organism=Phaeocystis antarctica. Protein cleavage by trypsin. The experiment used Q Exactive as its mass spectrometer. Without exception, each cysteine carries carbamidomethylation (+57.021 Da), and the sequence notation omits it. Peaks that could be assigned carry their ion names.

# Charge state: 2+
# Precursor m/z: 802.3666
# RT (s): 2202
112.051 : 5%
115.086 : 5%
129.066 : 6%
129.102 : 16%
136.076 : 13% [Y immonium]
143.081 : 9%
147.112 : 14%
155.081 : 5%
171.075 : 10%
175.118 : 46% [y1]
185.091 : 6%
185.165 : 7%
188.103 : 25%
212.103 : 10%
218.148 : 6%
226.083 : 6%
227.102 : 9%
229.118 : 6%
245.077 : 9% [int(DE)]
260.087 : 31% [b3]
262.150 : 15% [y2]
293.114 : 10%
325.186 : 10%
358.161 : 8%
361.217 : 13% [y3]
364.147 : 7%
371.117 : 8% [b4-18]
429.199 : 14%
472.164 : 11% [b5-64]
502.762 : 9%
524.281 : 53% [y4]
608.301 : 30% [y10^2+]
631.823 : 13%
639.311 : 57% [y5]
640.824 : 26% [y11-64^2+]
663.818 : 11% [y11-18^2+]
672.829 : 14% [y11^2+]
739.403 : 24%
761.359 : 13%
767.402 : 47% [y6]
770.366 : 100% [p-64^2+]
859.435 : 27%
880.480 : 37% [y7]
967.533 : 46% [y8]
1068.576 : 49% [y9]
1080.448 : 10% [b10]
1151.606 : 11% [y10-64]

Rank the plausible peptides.
SGDEM[Oxidation]TSLKDYVSR
ID confidence: very high, 99%
Alternatives: none in contention